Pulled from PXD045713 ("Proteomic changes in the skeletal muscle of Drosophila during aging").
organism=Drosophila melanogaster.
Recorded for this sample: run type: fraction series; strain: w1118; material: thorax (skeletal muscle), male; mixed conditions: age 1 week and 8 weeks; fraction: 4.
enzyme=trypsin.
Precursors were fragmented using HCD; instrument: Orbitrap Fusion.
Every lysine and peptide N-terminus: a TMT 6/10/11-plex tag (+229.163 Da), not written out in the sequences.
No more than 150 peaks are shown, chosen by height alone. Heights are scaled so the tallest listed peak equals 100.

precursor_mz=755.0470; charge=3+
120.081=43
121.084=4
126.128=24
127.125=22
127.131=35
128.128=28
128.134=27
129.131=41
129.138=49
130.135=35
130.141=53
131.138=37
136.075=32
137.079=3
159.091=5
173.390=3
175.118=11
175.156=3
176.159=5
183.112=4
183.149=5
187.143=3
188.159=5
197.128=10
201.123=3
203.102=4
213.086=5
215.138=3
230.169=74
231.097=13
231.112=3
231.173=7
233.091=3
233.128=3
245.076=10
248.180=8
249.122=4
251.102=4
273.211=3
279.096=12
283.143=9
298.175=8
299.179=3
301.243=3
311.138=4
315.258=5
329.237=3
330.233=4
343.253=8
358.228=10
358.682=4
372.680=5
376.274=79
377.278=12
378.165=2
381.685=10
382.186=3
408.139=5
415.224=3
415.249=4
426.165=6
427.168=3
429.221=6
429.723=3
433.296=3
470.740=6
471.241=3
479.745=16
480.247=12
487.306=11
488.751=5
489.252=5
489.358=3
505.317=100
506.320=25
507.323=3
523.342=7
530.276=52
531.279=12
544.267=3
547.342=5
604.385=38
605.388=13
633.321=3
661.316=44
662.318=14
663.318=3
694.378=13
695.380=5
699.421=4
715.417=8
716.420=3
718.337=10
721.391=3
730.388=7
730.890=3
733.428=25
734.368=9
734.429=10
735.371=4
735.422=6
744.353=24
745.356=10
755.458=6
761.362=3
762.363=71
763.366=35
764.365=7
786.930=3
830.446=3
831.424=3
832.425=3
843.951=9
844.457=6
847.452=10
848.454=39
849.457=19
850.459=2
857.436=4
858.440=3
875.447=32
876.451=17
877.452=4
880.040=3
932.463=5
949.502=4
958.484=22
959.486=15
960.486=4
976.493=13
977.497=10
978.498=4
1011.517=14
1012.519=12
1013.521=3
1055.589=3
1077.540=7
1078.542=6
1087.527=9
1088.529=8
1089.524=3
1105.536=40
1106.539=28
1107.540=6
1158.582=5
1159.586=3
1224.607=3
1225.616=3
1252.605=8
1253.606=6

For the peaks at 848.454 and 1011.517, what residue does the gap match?
Gap: 163.063 | Match: tyrosine (Y) | Residue mass: 163.063

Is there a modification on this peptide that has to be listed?
Modifications to report: none.

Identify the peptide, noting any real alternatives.
QGDMTLTEFYDEVEK, secure, 99%

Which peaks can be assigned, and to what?
120.081 (immonium F), 121.084 (immonium F 13C), 126.128 (reporter ion), 127.125 (reporter ion), 127.131 (reporter ion), 128.128 (reporter ion), 128.134 (reporter ion), 129.131 (reporter ion), 129.138 (reporter ion), 130.135 (reporter ion), 130.141 (reporter ion), 131.138 (reporter ion), 136.075 (immonium Y), 137.079 (immonium Y 13C), 187.143 (int TL-CO), 197.128 (int TL-H2O), 203.102 (int TE-CO), 213.086 (int TE-H2O), 215.138 (int TL), 230.169 (intact tag), 231.097 (int TE), 231.173 (intact tag 13C), 245.076 (int DE), 251.102 (int YD-CO), 279.096 (int YD), 283.143 (int FY-CO), 311.138 (int FY), 330.233 (a1), 358.228 (b1), 376.274 (y1), 377.278 (y1 13C), 378.165 (int TEF), 408.139 (int YDE), 415.249 (b2), 426.165 (int FYD), 427.168 (int FYD 13C), 487.306 (y2-H2O), 505.317 (y2), 506.320 (y2 13C), 507.323 (y2 13C2), 530.276 (b3), 531.279 (b3 13C), 604.385 (y3), 605.388 (y3 13C), 633.321 (a4), 661.316 (b4), 662.318 (b4 13C), 663.318 (b4 13C2), 715.417 (y4-H2O), 716.420 (y4-H2O 13C), 733.428 (y4), 734.368 (a5), 734.429 (y4 13C), 735.371 (a5 13C), 744.353 (b5-H2O), 745.356 (b5-H2O 13C), 762.363 (b5), 763.366 (b5 13C), 764.365 (b5 13C2), 830.446 (y5-H2O), 831.424 (y5-NH3), 847.452 (a6), 848.454 (y5), 849.457 (y5 13C), 850.459 (y5 13C2), 857.436 (b6-H2O), 858.440 (b6-H2O 13C), 875.447 (b6), 876.451 (b6 13C), 877.452 (b6 13C2), 958.484 (b7-H2O), 959.486 (b7-H2O 13C), 960.486 (b7-H2O 13C2), 976.493 (b7), 977.497 (b7 13C), 978.498 (b7 13C2), 1011.517 (y6), 1012.519 (y6 13C), 1013.521 (y6 13C2), 1077.540 (a8), 1078.542 (a8 13C), 1087.527 (b8-H2O), 1088.529 (b8-H2O 13C), 1089.524 (b8-H2O 13C2), 1105.536 (b8), 1106.539 (b8 13C), 1107.540 (b8 13C2), 1158.582 (y7), 1159.586 (y7 13C), 1224.607 (a9), 1225.616 (a9 13C), 1252.605 (b9), 1253.606 (b9 13C)

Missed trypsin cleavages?
There are none.

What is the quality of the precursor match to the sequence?
Theoretical m/z = 755.0450, thus error = +2.7 ppm.

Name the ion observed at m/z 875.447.
The signal at m/z 875.447 corresponds to b6, namely the first 6 residues (QGDMTL), charge 1+.

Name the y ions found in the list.
y1, y2, y3, y4, y5, y6 and y7.